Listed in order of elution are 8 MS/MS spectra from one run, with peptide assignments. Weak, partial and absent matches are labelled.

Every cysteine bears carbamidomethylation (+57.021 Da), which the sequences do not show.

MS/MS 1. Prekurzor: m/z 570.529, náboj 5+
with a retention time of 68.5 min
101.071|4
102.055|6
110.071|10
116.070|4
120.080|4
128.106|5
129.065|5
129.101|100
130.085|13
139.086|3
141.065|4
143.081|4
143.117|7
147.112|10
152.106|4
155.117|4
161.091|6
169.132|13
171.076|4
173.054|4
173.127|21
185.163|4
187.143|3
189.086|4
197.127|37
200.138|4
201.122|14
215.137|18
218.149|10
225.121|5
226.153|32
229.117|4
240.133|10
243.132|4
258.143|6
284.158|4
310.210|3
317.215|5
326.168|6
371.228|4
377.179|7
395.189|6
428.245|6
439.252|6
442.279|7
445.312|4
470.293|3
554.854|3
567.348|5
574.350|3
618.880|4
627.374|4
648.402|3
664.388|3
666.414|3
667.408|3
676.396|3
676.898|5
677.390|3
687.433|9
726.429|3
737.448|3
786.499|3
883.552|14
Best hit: ELTSLGLKEAKDLVDGAPKPVLEKVAK, probability 0.90
Chemical formula: C128H222N32O40 | Calculated mass: 2847.6321 Da | Bonds covered: 12 of 26 | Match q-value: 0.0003 | Source protein: Large ribosomal subunit protein bL12 (rplL, P41102) | Order not shown by the fragments: E1-L2, T3-V14, G16-A17, P18-K19
What each peak is:
101.071|4 "unassigned"
102.055|6 "a1"
110.071|10 "unassigned"
116.070|4 "unassigned"
120.080|4 "unassigned"
128.106|5 "unassigned"
129.065|5 "unassigned"
129.101|100 "y1-H2O"
130.085|13 "y1-NH3"
139.086|3 "unassigned"
141.065|4 "unassigned"
143.081|4 "unassigned"
143.117|7 "unassigned"
147.112|10 "y1"
152.106|4 "unassigned"
155.117|4 "unassigned"
161.091|6 "unassigned"
169.132|13 "unassigned"
171.076|4 "unassigned"
173.054|4 "unassigned"
173.127|21 "unassigned"
185.163|4 "unassigned"
187.143|3 "unassigned"
189.086|4 "unassigned"
197.127|37 "unassigned"
200.138|4 "y2-H2O"
201.122|14 "y2-NH3"
215.137|18 "a2"
218.149|10 "y2"
225.121|5 "b2-H2O"
226.153|32 "unassigned"
229.117|4 "unassigned"
240.133|10 "int(SLG-H2O)"
243.132|4 "b2"
258.143|6 "int(SLG)"
284.158|4 "unassigned"
310.210|3 "int(PVL)"
317.215|5 "y3"
326.168|6 "b3-H2O"
371.228|4 "int(LKE)"
377.179|7 "unassigned"
395.189|6 "unassigned"
428.245|6 "int(GLKE)"
439.252|6 "int(PVLE)"
442.279|7 "y8^2"
445.312|4 "y4"
470.293|3 "int(VLEK)"
554.854|3 "y10^2"
567.348|5 "int(PVLEK)"
574.350|3 "y5"
618.880|4 "y12^2"
627.374|4 "unassigned"
648.402|3 "unassigned"
664.388|3 "unassigned"
666.414|3 "int(PVLEKV)"
667.408|3 "unassigned"
676.396|3 "y13^2"
676.898|5 "unassigned"
677.390|3 "unassigned"
687.433|9 "y6"
726.429|3 "unassigned"
737.448|3 "unassigned"
786.499|3 "y7"
883.552|14 "y8"

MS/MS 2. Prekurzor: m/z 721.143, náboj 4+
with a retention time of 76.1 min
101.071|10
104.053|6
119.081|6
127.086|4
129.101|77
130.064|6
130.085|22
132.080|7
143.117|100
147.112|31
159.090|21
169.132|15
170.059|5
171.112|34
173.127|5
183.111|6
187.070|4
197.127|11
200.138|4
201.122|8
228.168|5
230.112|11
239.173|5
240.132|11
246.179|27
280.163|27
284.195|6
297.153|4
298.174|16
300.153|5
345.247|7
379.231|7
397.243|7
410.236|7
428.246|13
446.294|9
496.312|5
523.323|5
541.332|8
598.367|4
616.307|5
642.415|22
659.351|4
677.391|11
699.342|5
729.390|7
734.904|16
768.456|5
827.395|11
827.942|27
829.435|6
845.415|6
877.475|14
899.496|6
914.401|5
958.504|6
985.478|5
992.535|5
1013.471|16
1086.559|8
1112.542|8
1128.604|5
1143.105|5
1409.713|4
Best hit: GILGEKLGMTQVWDENNRVVPVTVVK, probability 0.99
Chemical formula: C128H213N35O38S | Calculated mass: 2880.5531 Da | Bonds covered: 13 of 25 | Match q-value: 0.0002 | Source protein: Large ribosomal subunit protein uL3 (rplC, Q9L0E0) | Order not shown by the fragments: G1-I2, G4-G8, T10-Q11, E15-V20, P21-V22
What each peak is:
101.071|10 "Imm-Q"
104.053|6 "Imm-M"
119.081|6 "unassigned"
127.086|4 "unassigned"
129.101|77 "y1-H2O"
130.064|6 "unassigned"
130.085|22 "y1-NH3"
132.080|7 "unassigned"
143.117|100 "a2"
147.112|31 "y1"
159.090|21 "Imm-W"
169.132|15 "int(VP-CO)"
170.059|5 "unassigned"
171.112|34 "b2"
173.127|5 "y3^2"
183.111|6 "int(VT-H2O)"
187.070|4 "int(GE)"
197.127|11 "int(VP)"
200.138|4 "unassigned"
201.122|8 "int(VT)"
228.168|5 "y2-H2O"
230.112|11 "int(TQ)"
239.173|5 "unassigned"
240.132|11 "unassigned"
246.179|27 "y2"
280.163|27 "int(PVT-H2O)"
284.195|6 "b3"
297.153|4 "unassigned"
298.174|16 "int(PVT)"
300.153|5 "int(LGE)"
345.247|7 "y3"
379.231|7 "unassigned"
397.243|7 "int(VPVT)"
410.236|7 "unassigned"
428.246|13 "int(LGEK)"
446.294|9 "y4"
496.312|5 "int(PVTVV)"
523.323|5 "unassigned"
541.332|8 "unassigned"
598.367|4 "unassigned"
616.307|5 "unassigned"
642.415|22 "y6"
659.351|4 "unassigned"
677.391|11 "y12^2"
699.342|5 "unassigned"
729.390|7 "unassigned"
734.904|16 "y13^2"
768.456|5 "b8"
827.395|11 "unassigned"
827.942|27 "y14^2"
829.435|6 "unassigned"
845.415|6 "unassigned"
877.475|14 "y15^2"
899.496|6 "b9"
914.401|5 "unassigned"
958.504|6 "unassigned"
985.478|5 "unassigned"
992.535|5 "unassigned"
1013.471|16 "unassigned"
1086.559|8 "unassigned"
1112.542|8 "unassigned"
1128.604|5 "b11"
1143.105|5 "unassigned"
1409.713|4 "unassigned"

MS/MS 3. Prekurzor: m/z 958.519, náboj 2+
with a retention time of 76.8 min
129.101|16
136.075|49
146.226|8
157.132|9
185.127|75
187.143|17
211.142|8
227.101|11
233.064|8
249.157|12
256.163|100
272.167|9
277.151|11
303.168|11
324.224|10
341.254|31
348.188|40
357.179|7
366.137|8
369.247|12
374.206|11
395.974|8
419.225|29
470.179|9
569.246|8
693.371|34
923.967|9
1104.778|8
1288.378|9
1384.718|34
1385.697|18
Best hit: LAALYPEGGEVTVEGLVAK, probability 0.60
What each peak is:
129.101|16 "y1-H2O"
136.075|49 "Imm-Y"
146.226|8 "unassigned"
157.132|9 "a2"
185.127|75 "b2"
187.143|17 "unassigned"
211.142|8 "unassigned"
227.101|11 "int(PE)"
233.064|8 "unassigned"
249.157|12 "unassigned"
256.163|100 "b3"
272.167|9 "unassigned"
277.151|11 "unassigned"
303.168|11 "unassigned"
324.224|10 "unassigned"
341.254|31 "a4"
348.188|40 "unassigned"
357.179|7 "unassigned"
366.137|8 "unassigned"
369.247|12 "b4"
374.206|11 "int(LYP)"
395.974|8 "unassigned"
419.225|29 "unassigned"
470.179|9 "unassigned"
569.246|8 "unassigned"
693.371|34 "unassigned"
923.967|9 "unassigned"
1104.778|8 "unassigned"
1288.378|9 "unassigned"
1384.718|34 "y14"
1385.697|18 "unassigned"

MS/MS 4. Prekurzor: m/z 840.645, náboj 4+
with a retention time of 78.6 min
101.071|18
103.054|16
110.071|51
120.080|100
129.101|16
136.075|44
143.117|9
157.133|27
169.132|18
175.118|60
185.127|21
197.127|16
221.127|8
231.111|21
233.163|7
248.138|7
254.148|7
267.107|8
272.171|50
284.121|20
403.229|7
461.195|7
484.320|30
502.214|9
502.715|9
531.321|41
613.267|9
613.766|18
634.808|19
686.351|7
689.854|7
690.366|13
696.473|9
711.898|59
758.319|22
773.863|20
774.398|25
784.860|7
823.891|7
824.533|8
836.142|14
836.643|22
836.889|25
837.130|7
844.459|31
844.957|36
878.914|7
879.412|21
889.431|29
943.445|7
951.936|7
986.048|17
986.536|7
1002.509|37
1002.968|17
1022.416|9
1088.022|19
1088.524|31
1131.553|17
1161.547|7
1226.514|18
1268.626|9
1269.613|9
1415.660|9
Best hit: QFDGRGNYTFGLTEQVMFHEIDQDKIDR, probability 0.90
Chemical formula: C147H219N41O48S | Calculated mass: 3358.5677 Da | Bonds covered: 10 of 27 | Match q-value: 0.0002 | Source protein: Large ribosomal subunit protein uL5 (rplE, Q9L0C8) | Order not shown by the fragments: Q1-T13, E14-V16, M17-F18, Q23-D24, I26-D27
What each peak is:
101.071|18 "a1"
103.054|16 "unassigned"
110.071|51 "Imm-H"
120.080|100 "Imm-F"
129.101|16 "unassigned"
136.075|44 "Imm-Y"
143.117|9 "unassigned"
157.133|27 "unassigned"
169.132|18 "unassigned"
175.118|60 "y1"
185.127|21 "unassigned"
197.127|16 "unassigned"
221.127|8 "unassigned"
231.111|21 "unassigned"
233.163|7 "unassigned"
248.138|7 "a2"
254.148|7 "unassigned"
267.107|8 "int(HE)"
272.171|50 "unassigned"
284.121|20 "unassigned"
403.229|7 "y3"
461.195|7 "b8-NH3^2"
484.320|30 "unassigned"
502.214|9 "unassigned"
502.715|9 "unassigned"
531.321|41 "y4"
613.267|9 "b11-H2O^2"
613.766|18 "b11-NH3^2"
634.808|19 "y10^2"
686.351|7 "unassigned"
689.854|7 "unassigned"
690.366|13 "unassigned"
696.473|9 "unassigned"
711.898|59 "unassigned"
758.319|22 "b7-NH3"
773.863|20 "y12^2"
774.398|25 "y6"
784.860|7 "b14-H2O^2"
823.891|7 "unassigned"
824.533|8 "unassigned"
836.142|14 "prec-H2O^4"
836.643|22 "unassigned"
836.889|25 "unassigned"
837.130|7 "unassigned"
844.459|31 "unassigned"
844.957|36 "unassigned"
878.914|7 "y14-NH3^2"
879.412|21 "unassigned"
889.431|29 "y7"
943.445|7 "y15-NH3^2"
951.936|7 "y15^2"
986.048|17 "unassigned"
986.536|7 "unassigned"
1002.509|37 "y8"
1002.968|17 "unassigned"
1022.416|9 "b9-NH3"
1088.022|19 "unassigned"
1088.524|31 "unassigned"
1131.553|17 "y9"
1161.547|7 "unassigned"
1226.514|18 "b11-NH3"
1268.626|9 "y10"
1269.613|9 "unassigned"
1415.660|9 "unassigned"

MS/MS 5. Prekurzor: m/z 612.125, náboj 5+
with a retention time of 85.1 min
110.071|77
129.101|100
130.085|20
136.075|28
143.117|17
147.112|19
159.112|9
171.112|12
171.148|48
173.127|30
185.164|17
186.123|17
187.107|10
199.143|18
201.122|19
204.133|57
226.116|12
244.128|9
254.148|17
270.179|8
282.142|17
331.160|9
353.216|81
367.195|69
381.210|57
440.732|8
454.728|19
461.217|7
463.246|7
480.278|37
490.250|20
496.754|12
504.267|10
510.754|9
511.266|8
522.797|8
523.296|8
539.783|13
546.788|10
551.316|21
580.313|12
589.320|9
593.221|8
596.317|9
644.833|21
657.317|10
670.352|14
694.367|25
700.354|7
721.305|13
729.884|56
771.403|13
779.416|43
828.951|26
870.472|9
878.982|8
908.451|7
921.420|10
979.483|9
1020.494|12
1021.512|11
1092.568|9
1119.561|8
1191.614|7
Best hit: [Gln->pyro-Glu]-QGLVVSDKM[Oxidation]DKTVVVAVEDRVTHALYGK, probability 0.99
Chemical formula: C134H222N36O43S | Calculated mass: 3055.6012 Da | Bonds covered: 14 of 27 | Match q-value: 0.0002 | Source protein: Small ribosomal subunit protein uS17 (rpsQ, Q9L0D1) | Order not shown by the fragments: Q1-L3, S6-V13, R20-H23, A24-L25
What each peak is:
110.071|77 "Imm-H"
129.101|100 "y1-H2O"
130.085|20 "y1-NH3"
136.075|28 "Imm-Y"
143.117|17 "int(GL-CO)"
147.112|19 "y1"
159.112|9 "unassigned"
171.112|12 "int(GL)"
171.148|48 "int(VV-CO)"
173.127|30 "int(TV-CO)"
185.164|17 "unassigned"
186.123|17 "y2-H2O"
187.107|10 "y2-NH3"
199.143|18 "int(VV)"
201.122|19 "int(TV)"
204.133|57 "y2"
226.116|12 "unassigned"
244.128|9 "int(DK)"
254.148|17 "a3"
270.179|8 "int(GLV)"
282.142|17 "b3"
331.160|9 "int(SDK)"
353.216|81 "a4"
367.195|69 "y3"
381.210|57 "b4"
440.732|8 "unassigned"
454.728|19 "unassigned"
461.217|7 "unassigned"
463.246|7 "y12^3"
480.278|37 "b5"
490.250|20 "unassigned"
496.754|12 "unassigned"
504.267|10 "unassigned"
510.754|9 "unassigned"
511.266|8 "unassigned"
522.797|8 "y9^2"
523.296|8 "y9^2+i"
539.783|13 "unassigned"
546.788|10 "unassigned"
551.316|21 "y5"
580.313|12 "y10^2"
589.320|9 "unassigned"
593.221|8 "unassigned"
596.317|9 "unassigned"
644.833|21 "y11^2"
657.317|10 "unassigned"
670.352|14 "unassigned"
694.367|25 "y12^2"
700.354|7 "unassigned"
721.305|13 "unassigned"
729.884|56 "y13^2"
771.403|13 "y7-H2O"
779.416|43 "y14^2"
828.951|26 "y15^2"
870.472|9 "y8-H2O"
878.982|8 "unassigned"
908.451|7 "unassigned"
921.420|10 "unassigned"
979.483|9 "unassigned"
1020.494|12 "unassigned"
1021.512|11 "unassigned"
1092.568|9 "unassigned"
1119.561|8 "unassigned"
1191.614|7 "unassigned"

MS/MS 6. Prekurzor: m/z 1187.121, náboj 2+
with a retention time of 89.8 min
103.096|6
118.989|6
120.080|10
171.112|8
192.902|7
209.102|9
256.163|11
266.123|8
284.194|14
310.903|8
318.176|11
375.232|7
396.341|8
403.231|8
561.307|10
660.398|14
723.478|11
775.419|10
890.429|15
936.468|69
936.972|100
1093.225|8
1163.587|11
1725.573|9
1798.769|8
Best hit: VALAFPPAENLSPYGADATLLSR, probability 0.90
Chemical formula: C108H169N27O33 | Calculated mass: 2372.2376 Da | Bonds covered: 7 of 22 | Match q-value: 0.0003 | Source protein: Solute-binding lipoprotein (SCO6644, O86690) | Order not shown by the fragments: V1-A2, A4-F5, P6-S12, P13-A16, A18-L20, L21-R23
What each peak is:
103.096|6 "unassigned"
118.989|6 "unassigned"
120.080|10 "Imm-F"
171.112|8 "b2"
192.902|7 "unassigned"
209.102|9 "unassigned"
256.163|11 "int(ALA)"
266.123|8 "unassigned"
284.194|14 "b3"
310.903|8 "unassigned"
318.176|11 "unassigned"
375.232|7 "y3"
396.341|8 "unassigned"
403.231|8 "int(ALAF)"
561.307|10 "unassigned"
660.398|14 "y6"
723.478|11 "unassigned"
775.419|10 "y7"
890.429|15 "unassigned"
936.468|69 "y18^2"
936.972|100 "y18^2+i"
1093.225|8 "unassigned"
1163.587|11 "y11"
1725.573|9 "unassigned"
1798.769|8 "unassigned"

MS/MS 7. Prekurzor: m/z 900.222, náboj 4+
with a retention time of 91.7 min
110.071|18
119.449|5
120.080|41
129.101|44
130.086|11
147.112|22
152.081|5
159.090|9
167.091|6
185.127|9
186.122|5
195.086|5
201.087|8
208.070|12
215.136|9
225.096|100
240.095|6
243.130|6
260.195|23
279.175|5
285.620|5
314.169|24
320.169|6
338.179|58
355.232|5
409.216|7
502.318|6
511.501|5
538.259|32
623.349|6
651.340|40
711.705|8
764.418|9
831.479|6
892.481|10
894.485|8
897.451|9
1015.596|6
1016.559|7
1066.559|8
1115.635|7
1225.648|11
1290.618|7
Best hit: SHIAEILQQEGFITGWKTEDAEVGKNLTLELK, probability 0.90
Chemical formula: C161H257N41O52 | Calculated mass: 3596.8726 Da | Bonds covered: 12 of 31 | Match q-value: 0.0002 | Source protein: Small ribosomal subunit protein uS8 (rpsH, P49399) | Order not shown by the fragments: S1-H2, Q9-I13, T14-W16, K17-T28, L29-E30
What each peak is:
110.071|18 "Imm-H"
119.449|5 "unassigned"
120.080|41 "Imm-F"
129.101|44 "y1-H2O"
130.086|11 "y1-NH3"
147.112|22 "y1"
152.081|5 "unassigned"
159.090|9 "Imm-W"
167.091|6 "unassigned"
185.127|9 "int(IA)"
186.122|5 "int(GK)"
195.086|5 "unassigned"
201.087|8 "int(AE)"
208.070|12 "unassigned"
215.136|9 "int(IT)"
225.096|100 "b2"
240.095|6 "unassigned"
243.130|6 "int(EI)"
260.195|23 "y2"
279.175|5 "unassigned"
285.620|5 "unassigned"
314.169|24 "int(IAE)"
320.169|6 "b3-H2O"
338.179|58 "b3"
355.232|5 "int(ILQ)"
409.216|7 "b4"
502.318|6 "y4"
511.501|5 "unassigned"
538.259|32 "b5"
623.349|6 "a6"
651.340|40 "b6"
711.705|8 "unassigned"
764.418|9 "b7"
831.479|6 "unassigned"
892.481|10 "b8"
894.485|8 "y16^2"
897.451|9 "unassigned"
1015.596|6 "unassigned"
1016.559|7 "unassigned"
1066.559|8 "y19^2"
1115.635|7 "unassigned"
1225.648|11 "unassigned"
1290.618|7 "unassigned"

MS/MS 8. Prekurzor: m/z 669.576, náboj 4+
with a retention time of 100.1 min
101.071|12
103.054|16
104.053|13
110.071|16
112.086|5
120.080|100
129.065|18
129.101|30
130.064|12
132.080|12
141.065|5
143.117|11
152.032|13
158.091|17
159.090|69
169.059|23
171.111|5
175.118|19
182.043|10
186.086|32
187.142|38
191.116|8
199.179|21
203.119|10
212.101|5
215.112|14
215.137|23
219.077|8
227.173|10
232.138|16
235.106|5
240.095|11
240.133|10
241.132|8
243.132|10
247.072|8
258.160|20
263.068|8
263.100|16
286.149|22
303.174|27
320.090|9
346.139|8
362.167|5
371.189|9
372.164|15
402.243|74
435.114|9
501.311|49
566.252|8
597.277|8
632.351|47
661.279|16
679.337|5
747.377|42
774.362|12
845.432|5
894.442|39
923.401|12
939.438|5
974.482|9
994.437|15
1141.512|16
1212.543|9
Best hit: GQWVAFPTHTELEDAVFDMVVAGR, probability 0.90
Chemical formula: C121H179N31O36S | Calculated mass: 2674.2850 Da | Bonds covered: 10 of 23 | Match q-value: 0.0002 | Source protein: Polyribonucleotide nucleotidyltransferase (pnp, Q8CJQ6) | Order not shown by the fragments: G1-Q2, V4-V16
What each peak is:
101.071|12 "Imm-Q"
103.054|16 "unassigned"
104.053|13 "Imm-M"
110.071|16 "Imm-H"
112.086|5 "Imm-R-NH3"
120.080|100 "Imm-F"
129.065|18 "int(AG)"
129.101|30 "unassigned"
130.064|12 "unassigned"
132.080|12 "unassigned"
141.065|5 "unassigned"
143.117|11 "int(VA-CO)"
152.032|13 "unassigned"
158.091|17 "a2"
159.090|69 "Imm-W"
169.059|23 "b2-NH3"
171.111|5 "int(VA)"
175.118|19 "y1"
182.043|10 "unassigned"
186.086|32 "b2"
187.142|38 "unassigned"
191.116|8 "unassigned"
199.179|21 "unassigned"
203.119|10 "unassigned"
212.101|5 "unassigned"
215.112|14 "y2-NH3"
215.137|23 "int(EL-CO)"
219.077|8 "int(DM-CO)"
227.173|10 "unassigned"
232.138|16 "y2"
235.106|5 "int(FD-CO)"
240.095|11 "unassigned"
240.133|10 "unassigned"
241.132|8 "unassigned"
243.132|10 "int(EL)"
247.072|8 "int(DM)"
258.160|20 "unassigned"
263.068|8 "unassigned"
263.100|16 "int(FD)"
286.149|22 "y3-NH3"
303.174|27 "y3"
320.090|9 "unassigned"
346.139|8 "int(DMV)"
362.167|5 "int(VFD)"
371.189|9 "unassigned"
372.164|15 "b3"
402.243|74 "y4"
435.114|9 "unassigned"
501.311|49 "y5"
566.252|8 "int(PTHTE)"
597.277|8 "unassigned"
632.351|47 "y6"
661.279|16 "unassigned"
679.337|5 "int(PTHTEL)"
747.377|42 "y7"
774.362|12 "unassigned"
845.432|5 "unassigned"
894.442|39 "y8"
923.401|12 "unassigned"
939.438|5 "unassigned"
974.482|9 "unassigned"
994.437|15 "unassigned"
1141.512|16 "unassigned"
1212.543|9 "unassigned"

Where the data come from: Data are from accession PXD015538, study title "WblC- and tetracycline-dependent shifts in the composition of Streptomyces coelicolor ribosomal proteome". Organism(s): Streptomyces coelicolor A3(2). The study tests whether the antibiotic-responsive transcription factor WblC (WhiB7) changes the protein composition of ribosomes during tetracycline stress in Streptomyces coelicolor. 70S ribosome fractions from untreated wild type, tetracycline-treated wild type and tetracycline-treated ΔwblC cells were compared by label-free quantitative proteomics. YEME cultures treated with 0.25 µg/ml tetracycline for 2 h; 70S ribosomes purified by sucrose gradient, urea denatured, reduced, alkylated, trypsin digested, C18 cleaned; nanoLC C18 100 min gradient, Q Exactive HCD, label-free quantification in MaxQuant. Sample details: strain: A3(2); material: 70S ribosome fraction; genotype: wild type; treatment: untreated. The proteins underwent trypsin digestion. Fragment spectra were generated by HCD and measured on Q Exactive.